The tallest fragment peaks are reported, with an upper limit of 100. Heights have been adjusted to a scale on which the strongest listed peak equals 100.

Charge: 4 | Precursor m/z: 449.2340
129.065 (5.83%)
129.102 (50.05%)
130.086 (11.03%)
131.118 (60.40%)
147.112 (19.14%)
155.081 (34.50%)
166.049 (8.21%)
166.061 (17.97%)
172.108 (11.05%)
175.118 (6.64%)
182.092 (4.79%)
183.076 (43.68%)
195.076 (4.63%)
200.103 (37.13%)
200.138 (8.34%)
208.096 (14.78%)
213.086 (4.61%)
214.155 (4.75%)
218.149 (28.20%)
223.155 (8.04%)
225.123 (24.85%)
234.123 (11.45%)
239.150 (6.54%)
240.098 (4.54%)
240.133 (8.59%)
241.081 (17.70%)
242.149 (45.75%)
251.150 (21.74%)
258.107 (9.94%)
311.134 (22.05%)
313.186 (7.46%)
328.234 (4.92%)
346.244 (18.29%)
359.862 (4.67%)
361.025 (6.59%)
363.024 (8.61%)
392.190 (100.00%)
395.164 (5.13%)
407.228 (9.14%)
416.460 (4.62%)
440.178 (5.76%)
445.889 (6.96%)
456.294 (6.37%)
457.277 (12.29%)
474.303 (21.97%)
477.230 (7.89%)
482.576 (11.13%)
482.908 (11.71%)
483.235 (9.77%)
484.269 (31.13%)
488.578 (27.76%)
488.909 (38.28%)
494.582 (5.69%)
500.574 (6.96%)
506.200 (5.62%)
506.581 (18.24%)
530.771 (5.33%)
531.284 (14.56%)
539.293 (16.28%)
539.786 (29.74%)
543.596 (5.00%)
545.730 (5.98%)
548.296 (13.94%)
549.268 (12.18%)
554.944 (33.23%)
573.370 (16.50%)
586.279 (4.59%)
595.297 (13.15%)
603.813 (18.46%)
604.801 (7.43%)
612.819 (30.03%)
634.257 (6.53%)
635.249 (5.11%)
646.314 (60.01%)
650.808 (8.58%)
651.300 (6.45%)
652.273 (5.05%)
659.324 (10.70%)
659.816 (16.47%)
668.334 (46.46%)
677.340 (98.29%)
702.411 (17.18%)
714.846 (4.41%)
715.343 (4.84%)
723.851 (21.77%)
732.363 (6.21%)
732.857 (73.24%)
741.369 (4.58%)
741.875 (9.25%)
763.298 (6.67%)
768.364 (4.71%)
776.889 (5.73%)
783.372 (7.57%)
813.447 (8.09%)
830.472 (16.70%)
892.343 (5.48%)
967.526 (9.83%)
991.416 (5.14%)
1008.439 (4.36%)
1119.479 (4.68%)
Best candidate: LQAQEEQHQEVQKAK
Estimated confidence: very high
Modifications: none | Theoretical neutral mass: 1792.9068 Da | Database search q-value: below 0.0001 | Organism: Homo sapiens
Ions assigned: 677.340 = y11++ | 732.857 = y12-NH3++ | 129.102 = y1-H2O+ | 668.334 = y11-H2O++ | 242.149 = b2+ | 484.269 = y8++ | 612.819 = y10++ | 539.786 = y9-NH3++ | 218.149 = y2+ | 225.123 = b2-NH3+ | 474.303 = y4+ | 147.112 = y1+ | 603.813 = y10-H2O++ | 346.244 = y3+ | 702.411 = y6+ | 830.472 = y7+ | 573.370 = y5+ | 539.293 = y9-H2O++ | 548.296 = y9++ | 457.277 = y4-NH3+ | 130.086 = y1-NH3+ | 967.526 = y8+ | 407.228 = y7-NH3++ | 200.138 = y2-H2O+ | 813.447 = y7-NH3+ | 313.186 = b3+ | 456.294 = y4-H2O+ | 732.363 = y12-H2O++ | 776.889 = y13++ | 494.582 = y12+++ | 395.164 = EQH internal | 328.234 = y3-H2O+ | 214.155 = a2+ | 741.369 = y12++

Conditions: The study covers Homo sapiens and Mus musculus. Enzyme used for proteolysis: trypsin. The data come from Q Exactive.